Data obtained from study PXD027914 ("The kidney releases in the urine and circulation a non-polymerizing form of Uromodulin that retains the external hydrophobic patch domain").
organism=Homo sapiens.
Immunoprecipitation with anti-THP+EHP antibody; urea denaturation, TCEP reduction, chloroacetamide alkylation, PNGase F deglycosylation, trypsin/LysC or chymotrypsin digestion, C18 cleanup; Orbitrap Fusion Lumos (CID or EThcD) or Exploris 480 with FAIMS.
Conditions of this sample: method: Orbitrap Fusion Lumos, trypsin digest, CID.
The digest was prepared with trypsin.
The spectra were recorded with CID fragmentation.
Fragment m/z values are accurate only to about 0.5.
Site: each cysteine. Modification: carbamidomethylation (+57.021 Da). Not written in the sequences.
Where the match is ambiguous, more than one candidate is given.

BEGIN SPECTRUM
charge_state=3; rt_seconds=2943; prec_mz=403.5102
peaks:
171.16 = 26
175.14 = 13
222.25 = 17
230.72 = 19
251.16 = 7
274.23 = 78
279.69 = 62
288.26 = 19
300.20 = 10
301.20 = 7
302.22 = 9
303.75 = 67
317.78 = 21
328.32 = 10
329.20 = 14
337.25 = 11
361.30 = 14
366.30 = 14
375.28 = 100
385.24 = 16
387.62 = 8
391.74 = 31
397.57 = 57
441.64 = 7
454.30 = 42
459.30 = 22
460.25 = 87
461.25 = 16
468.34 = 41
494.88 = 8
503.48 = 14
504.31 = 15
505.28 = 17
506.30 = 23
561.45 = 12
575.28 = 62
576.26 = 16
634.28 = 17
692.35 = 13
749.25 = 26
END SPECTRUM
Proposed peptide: SDHYMDWVR (prob. 0.99)
Mods: none
Molecular formula: C53H73N15O16S
Calculated monoisotopic mass: 1207.5080 Da
Intensity explained: 59%
Cleavages seen: 5 of 8
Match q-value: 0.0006
Protein's organism: Homo sapiens
Measured neutral mass: 1207.509 Da
Order taken from the database: D2-M5
Fragment annotation:
m/z 175.14: y1
m/z 274.23: y2
m/z 460.25: y3
m/z 230.72: y3++
m/z 575.28: y4
m/z 288.26: y4++
m/z 561.45: y8++
m/z 634.28: b5
m/z 317.78: b5++
m/z 749.25: b6
m/z 375.28: b6++
m/z 468.34: b7++
m/z 494.88: y7-H2O++
m/z 366.30: b6-H2O++
m/z 459.30: b7-H2O++
m/z 397.57: precursor-H2O+++
m/z 461.25: y3 isotope
m/z 576.26: y4 isotope